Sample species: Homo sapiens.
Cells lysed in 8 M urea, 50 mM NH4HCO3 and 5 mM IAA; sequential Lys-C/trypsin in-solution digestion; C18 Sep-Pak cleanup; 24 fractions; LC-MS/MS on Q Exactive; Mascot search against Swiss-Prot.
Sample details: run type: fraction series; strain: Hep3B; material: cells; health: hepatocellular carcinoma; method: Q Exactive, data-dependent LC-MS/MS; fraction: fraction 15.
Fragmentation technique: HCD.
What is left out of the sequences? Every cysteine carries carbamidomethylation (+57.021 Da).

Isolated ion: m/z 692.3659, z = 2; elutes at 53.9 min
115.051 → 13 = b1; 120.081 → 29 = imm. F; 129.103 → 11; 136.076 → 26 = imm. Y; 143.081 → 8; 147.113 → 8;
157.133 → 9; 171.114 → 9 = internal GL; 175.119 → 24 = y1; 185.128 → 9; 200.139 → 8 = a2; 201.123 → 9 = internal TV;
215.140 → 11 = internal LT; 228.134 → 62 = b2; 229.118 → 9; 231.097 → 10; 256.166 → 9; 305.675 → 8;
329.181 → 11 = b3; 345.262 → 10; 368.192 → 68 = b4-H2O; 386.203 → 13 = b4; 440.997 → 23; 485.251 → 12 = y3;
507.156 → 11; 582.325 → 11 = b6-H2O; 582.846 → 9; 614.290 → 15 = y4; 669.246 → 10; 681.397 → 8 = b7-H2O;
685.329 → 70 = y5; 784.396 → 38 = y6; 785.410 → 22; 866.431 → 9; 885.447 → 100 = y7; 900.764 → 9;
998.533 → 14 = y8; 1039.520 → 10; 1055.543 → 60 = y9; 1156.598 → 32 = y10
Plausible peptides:
  [+43.0058]-ALTGLTVAEYFR (99%)
Elemental formula: C63H98N16O19
Explained intensity: 77%
Bonds covered: 10 of 11
Protein match: ATP synthase F(1) complex subunit beta, mitochondrial (ATP5F1B, P06576)
Protein positions: 283-294
Protein's organism: Homo sapiens
Residues the ladder does not order: Y10-F11